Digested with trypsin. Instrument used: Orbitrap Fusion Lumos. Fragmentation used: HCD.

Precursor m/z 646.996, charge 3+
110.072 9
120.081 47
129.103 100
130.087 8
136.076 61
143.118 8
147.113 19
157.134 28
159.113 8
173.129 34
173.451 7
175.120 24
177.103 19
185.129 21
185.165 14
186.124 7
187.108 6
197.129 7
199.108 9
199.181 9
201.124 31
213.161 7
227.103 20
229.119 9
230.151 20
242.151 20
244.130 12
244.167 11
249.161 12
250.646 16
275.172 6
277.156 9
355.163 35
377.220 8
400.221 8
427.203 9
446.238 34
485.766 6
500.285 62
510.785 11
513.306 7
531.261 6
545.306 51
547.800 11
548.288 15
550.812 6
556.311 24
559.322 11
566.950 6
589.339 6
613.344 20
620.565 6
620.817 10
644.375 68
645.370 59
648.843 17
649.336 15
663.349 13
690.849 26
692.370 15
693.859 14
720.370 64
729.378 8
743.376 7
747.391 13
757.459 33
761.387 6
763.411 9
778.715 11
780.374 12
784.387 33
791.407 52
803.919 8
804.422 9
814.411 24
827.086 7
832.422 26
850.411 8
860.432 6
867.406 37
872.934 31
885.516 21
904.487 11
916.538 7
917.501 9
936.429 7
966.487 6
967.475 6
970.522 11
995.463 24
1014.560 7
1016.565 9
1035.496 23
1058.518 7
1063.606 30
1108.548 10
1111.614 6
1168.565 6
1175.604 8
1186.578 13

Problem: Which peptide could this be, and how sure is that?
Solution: GFQTAMKN[Deamidated]GVLAGYPVER (95%)

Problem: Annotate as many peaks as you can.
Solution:
Imm-F: 120.081
Imm-Y: 136.076
y1: 175.120
a2: 177.103
internal LAG: 242.151
y4^2: 250.646
internal KN[Deamidated]GV: 400.221
y4: 500.285
y5: 663.349
y6: 720.370
y7: 791.407
y15^2: 803.919
y15^2 M+1: 804.422
y8: 904.487
b9: 936.429
b10: 1035.496
y11: 1175.604

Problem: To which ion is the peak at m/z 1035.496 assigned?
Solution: The identity of the m/z 1035.496 peak is b10: the first 10 residues (GFQTAMKNGV), charge 1+.

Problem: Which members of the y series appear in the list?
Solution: y1, y4, y5, y6, y7, y8, y11 and y15.

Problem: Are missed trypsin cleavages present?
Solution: 1, on the C-terminal side of K7.